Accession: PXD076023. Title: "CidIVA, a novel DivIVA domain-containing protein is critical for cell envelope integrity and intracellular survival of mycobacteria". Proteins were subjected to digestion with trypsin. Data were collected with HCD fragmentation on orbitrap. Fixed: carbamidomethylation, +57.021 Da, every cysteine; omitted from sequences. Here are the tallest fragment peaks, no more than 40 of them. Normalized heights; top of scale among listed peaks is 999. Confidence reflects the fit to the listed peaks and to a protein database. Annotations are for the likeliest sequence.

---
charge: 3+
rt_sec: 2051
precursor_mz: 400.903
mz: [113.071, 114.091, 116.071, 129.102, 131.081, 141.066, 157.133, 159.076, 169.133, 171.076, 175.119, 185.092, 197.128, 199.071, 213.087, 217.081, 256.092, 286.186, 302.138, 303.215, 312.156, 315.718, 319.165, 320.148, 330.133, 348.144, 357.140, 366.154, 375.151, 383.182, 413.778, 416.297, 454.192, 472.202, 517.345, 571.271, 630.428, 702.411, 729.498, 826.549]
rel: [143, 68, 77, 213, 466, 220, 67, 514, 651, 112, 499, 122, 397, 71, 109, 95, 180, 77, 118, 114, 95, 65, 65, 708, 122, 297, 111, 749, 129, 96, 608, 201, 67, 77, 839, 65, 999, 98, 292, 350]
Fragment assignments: 131.08 a2, 141.07 b2-H2O, 159.08 b2, 169.13 PV-CO internal, 175.12 y1, 185.09 DP-CO internal, 197.13 PV internal, 199.07 TD-H2O internal, 213.09 DP internal, 217.08 TD internal, 286.19 y2-NH3, 303.22 y2, 312.16 DPV internal, 315.72 y5(2+), 357.14 b4-H2O, 375.15 b4, 413.78 y7(2+), 416.30 y3, 454.19 b5-H2O, 472.20 b5, 517.35 y4, 571.27 b6, 630.43 y5, 729.50 y6, 826.55 y7
Top hit: TGTDPVITLKR (0.99)
Theoretical neutral mass: 1199.6874 Da; Explained intensity: 70%; Bonds covered: 8 of 10; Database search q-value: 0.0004; Observed mass: 1199.687 Da; Stretches of unproven order: T1-G2, T3-D4